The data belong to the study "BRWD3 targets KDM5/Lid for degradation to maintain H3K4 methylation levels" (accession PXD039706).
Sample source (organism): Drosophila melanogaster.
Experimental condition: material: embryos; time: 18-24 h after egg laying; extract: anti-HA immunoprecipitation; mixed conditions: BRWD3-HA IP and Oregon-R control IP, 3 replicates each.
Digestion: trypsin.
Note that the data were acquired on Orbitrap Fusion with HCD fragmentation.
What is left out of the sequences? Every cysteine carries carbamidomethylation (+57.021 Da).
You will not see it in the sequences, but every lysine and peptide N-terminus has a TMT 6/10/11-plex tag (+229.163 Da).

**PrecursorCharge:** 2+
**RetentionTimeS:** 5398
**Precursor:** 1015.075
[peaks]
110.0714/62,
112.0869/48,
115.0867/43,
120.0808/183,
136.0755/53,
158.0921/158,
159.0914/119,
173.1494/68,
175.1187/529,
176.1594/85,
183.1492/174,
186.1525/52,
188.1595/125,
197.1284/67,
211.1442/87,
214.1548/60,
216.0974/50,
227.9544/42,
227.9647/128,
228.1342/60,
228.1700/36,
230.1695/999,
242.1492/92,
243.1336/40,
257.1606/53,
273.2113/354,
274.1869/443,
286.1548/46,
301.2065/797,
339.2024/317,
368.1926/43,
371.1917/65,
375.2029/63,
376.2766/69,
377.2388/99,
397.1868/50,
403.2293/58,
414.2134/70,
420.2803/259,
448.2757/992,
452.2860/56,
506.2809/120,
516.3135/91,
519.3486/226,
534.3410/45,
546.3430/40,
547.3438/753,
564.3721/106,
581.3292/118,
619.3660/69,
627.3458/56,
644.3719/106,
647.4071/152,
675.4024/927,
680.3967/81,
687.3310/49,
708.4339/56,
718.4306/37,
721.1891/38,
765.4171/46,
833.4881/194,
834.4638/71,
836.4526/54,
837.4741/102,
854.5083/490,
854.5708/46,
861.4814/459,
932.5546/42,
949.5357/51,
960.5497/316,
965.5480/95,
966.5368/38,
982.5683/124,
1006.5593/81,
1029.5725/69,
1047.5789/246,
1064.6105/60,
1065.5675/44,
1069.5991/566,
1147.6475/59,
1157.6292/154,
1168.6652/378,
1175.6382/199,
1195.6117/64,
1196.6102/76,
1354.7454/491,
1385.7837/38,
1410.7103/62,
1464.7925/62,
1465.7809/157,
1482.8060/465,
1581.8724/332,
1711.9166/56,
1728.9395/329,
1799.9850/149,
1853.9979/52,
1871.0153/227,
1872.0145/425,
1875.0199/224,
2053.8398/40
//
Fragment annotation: 112.0869 is immonium R-17, 120.0808 is immonium F, 158.0921 is y1-17, 159.0914 is immonium W, 175.1187 is y1, 183.1492 is int. PI-28, 211.1442 is int. PI, 214.1548 is int. IQ-28, 216.0974 is int. SQ, 228.1342 is int. VQ, 230.1695 is tag ion, 242.1492 is int. IQ, 243.1336 is int. LE, 257.1606 is y2-17, 273.2113 is a1, 274.1869 is y2, 286.1548 is int. WV, 301.2065 is b1, 339.2024 is int. QPI, 371.1917 is int. QLE, 375.2029 is int. FVQ, 403.2293 is y3, 414.2134 is int. VQW, 420.2803 is a2, 448.2757 is b2, 452.2860 is int. PIQL, 516.3135 is y4, 519.3486 is a3, 547.3438 is b3, 581.3292 is int. PIQLE, 627.3458 is y5-17, 644.3719 is y5, 647.4071 is a4, 675.4024 is b4, 680.3967 is int. PIQLEV, 833.4881 is a5, 837.4741 is y7-17, 854.5083 is y7, 861.4814 is b5, 932.5546 is a6, 960.5497 is b6, 965.5480 is y8-17, 982.5683 is y8, 1006.5593 is parent-17^2+, 1029.5725 is b7-18, 1047.5789 is b7, 1069.5991 is y9, 1147.6475 is a8, 1157.6292 is b8-18, 1168.6652 is y10, 1175.6382 is b8, 1354.7454 is y11, 1385.7837 is b10, 1464.7925 is y12-18, 1465.7809 is y12-17, 1482.8060 is y12, 1581.8724 is y13, 1711.9166 is y14-17, 1728.9395 is y14
Possible identities:
1) AFVQWVSQPIQLEVR - 0.99
Chemical formula: C92[13C]4H150N23[15N]O24
Matched intensity: 81%
Cleavages seen: 13 of 14
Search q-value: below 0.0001
Organism: Drosophila melanogaster
Observed mass: 2028.135 Da